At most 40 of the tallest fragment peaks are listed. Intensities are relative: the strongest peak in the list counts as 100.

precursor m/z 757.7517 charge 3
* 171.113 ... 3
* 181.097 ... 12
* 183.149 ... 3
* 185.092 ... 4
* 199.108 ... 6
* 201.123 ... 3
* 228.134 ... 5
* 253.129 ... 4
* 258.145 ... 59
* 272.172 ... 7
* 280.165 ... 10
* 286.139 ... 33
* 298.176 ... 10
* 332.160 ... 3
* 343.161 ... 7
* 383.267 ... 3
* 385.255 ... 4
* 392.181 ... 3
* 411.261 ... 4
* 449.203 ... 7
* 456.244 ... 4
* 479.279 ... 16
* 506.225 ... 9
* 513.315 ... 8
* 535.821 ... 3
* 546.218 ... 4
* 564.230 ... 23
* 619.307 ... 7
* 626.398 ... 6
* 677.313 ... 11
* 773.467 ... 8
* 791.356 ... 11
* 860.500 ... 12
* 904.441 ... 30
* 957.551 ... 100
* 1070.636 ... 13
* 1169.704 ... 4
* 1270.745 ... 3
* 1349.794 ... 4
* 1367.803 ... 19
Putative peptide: (cam)-DLYDINIPTVLPSFIQLPR (70%); alternatively none of these (30%)
Precursor neutral mass: 2270.233 Da
Peak assignments: 171.113 = int PT-CO | 181.097 = int PT-H2O | 185.092 = int PS | 199.108 = int PT | 201.123 = int TV | 228.134 = int IN | 258.145 = a2 | 272.172 = y2 | 280.165 = int PTV-H2O | 286.139 = b2 | 298.176 = int PTV | 332.160 = int PSF | 343.161 = int DIN | 385.255 = y3 | 392.181 = int LYD | 411.261 = int IPTV | 449.203 = b3 | 456.244 = int DINI | 479.279 = y8(2+) | 506.225 = int YDIN | 513.315 = y4 | 535.821 = y9(2+) | 546.218 = b4-H2O | 564.230 = b4 | 626.398 = y5 | 677.313 = b5 | 773.467 = y6 | 791.356 = b6 | 860.500 = y7 | 904.441 = b7 | 957.551 = y8 | 1070.636 = y9 | 1169.704 = y10 | 1270.745 = y11 | 1349.794 = y12-H2O | 1367.803 = y12

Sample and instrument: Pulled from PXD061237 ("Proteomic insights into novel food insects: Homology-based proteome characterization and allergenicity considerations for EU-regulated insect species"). Six edible insect species were profiled by nanoflow LC-MS/MS to build homology-based protein databases and detect allergens. The design compares species rather than treatments. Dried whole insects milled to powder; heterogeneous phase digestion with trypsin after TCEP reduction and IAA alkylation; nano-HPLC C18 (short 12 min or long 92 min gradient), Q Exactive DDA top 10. Sample details: material: dried whole insect powder. The sample was digested using trypsin. Tandem mass spectra were obtained on Q Exactive HF.